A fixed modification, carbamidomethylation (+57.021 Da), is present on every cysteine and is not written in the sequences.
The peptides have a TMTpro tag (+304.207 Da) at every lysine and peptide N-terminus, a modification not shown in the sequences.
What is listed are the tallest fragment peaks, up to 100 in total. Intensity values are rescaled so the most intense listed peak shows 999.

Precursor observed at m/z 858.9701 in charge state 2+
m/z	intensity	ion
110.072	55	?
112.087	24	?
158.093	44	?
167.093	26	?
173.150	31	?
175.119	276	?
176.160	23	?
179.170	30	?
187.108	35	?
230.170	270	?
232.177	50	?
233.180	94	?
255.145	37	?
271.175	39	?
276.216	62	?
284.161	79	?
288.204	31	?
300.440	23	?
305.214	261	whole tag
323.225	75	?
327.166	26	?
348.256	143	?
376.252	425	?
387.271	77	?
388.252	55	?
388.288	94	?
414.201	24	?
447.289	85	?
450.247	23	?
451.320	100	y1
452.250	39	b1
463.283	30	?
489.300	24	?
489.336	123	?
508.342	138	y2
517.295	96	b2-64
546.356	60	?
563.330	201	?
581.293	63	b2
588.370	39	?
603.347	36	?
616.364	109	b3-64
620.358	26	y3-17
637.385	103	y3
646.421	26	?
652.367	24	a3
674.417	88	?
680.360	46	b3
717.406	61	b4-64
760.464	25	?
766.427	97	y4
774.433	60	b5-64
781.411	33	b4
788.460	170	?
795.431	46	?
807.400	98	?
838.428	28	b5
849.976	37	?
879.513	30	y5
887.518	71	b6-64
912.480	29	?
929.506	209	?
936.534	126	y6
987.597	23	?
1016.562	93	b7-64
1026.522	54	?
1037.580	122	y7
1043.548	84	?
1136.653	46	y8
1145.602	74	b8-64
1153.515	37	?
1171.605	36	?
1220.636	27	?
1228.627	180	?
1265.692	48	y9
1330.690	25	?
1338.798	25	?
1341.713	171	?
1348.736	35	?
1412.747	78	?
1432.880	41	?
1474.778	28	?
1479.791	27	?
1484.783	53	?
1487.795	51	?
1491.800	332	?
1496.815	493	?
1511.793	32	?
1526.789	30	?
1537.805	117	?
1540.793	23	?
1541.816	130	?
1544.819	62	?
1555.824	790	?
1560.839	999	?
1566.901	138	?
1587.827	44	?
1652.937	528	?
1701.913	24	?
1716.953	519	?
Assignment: M(ox)EVTGLEEGK (highly likely)
Mods: oxidation on M1; Bond coverage: 9 of 9; Organism: Homo sapiens

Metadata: Taxon: Homo sapiens. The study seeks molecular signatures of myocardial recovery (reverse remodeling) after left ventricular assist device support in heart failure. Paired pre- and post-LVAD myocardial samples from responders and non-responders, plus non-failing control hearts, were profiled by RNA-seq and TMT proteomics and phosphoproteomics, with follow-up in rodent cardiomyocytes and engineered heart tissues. Heart tissue reduced/alkylated (TCEP, chloroacetamide), SP3 Lys-C/trypsin digestion, TiO2 then Fe-NTA phosphopeptide enrichment, TMTpro labelling, high-pH reversed-phase fractionation into 12 fractions, nanoLC C18 on Q Exactive HF-X, DDA top15 HCD. Cleaved with trypsin. The instrument used was Q Exactive HF-X. Fragments with a clear isotope pattern were recalculated as singly charged ions.